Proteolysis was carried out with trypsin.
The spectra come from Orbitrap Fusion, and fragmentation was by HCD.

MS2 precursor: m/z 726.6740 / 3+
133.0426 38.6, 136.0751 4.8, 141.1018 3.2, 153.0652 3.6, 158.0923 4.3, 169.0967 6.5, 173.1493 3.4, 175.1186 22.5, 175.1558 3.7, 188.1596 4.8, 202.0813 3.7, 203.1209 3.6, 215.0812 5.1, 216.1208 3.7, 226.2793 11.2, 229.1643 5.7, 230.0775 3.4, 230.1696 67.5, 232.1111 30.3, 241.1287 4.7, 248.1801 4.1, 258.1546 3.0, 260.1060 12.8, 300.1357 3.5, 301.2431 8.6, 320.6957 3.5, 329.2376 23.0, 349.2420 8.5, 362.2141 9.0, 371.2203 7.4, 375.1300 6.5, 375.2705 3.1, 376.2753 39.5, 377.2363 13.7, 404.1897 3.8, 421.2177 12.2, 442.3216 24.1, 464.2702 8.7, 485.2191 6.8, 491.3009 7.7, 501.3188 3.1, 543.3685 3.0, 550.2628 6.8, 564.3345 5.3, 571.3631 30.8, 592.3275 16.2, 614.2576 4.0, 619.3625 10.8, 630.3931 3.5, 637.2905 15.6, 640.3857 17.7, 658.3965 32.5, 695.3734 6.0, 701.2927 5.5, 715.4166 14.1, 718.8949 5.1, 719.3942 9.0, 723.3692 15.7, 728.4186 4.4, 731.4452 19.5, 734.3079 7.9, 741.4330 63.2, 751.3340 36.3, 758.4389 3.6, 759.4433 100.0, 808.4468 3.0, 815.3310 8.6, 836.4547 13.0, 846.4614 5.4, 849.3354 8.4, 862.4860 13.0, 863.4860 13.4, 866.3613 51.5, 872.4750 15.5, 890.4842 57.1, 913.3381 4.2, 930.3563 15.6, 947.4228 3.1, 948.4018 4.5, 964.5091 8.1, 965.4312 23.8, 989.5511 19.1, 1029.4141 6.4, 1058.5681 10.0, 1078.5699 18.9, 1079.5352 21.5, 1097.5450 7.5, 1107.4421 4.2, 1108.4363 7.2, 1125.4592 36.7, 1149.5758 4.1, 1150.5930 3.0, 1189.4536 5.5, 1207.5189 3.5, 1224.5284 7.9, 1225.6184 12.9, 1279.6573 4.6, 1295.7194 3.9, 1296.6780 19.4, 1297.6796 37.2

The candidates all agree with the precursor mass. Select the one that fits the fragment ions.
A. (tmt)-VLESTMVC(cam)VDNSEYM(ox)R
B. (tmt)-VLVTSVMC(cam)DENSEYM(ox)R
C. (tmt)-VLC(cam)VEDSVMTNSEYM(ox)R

Choose A, (tmt)-VLESTMVC(cam)VDNSEYM(ox)R.

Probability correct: 0.99
Peaks accounted for: 133.0426 = imm(C(cam)); 136.0751 = imm(Y); 153.0652 = y2-NH3++; 158.0923 = y1-NH3; 175.1186 = y1; 230.1696 = intact tag; 258.1546 = y2-CH4SO; 301.2431 = a1; 329.2376 = b1; 375.1300 = C(cam)VD internal; 421.2177 = y3-CH4SO; 442.3216 = b2; 485.2191 = y3; 543.3685 = a3; 550.2628 = y4-CH4SO; 571.3631 = b3; 614.2576 = y4; 637.2905 = y5-CH4SO; 640.3857 = b4-H2O; 658.3965 = b4; 701.2927 = y5; 731.4452 = a5; 741.4330 = b5-H2O; 751.3340 = y6-CH4SO; 759.4433 = b5; 815.3310 = y6; 862.4860 = a6; 863.4860 = a6 M+1; 866.3613 = y7-CH4SO; 872.4750 = b6-H2O; 890.4842 = b6; 913.3381 = y7-NH3; 930.3563 = y7; 965.4312 = y8-CH4SO; 989.5511 = b7; 1125.4592 = y9-CH4SO; 1149.5758 = b8; 1189.4536 = y9; 1224.5284 = y10-CH4SO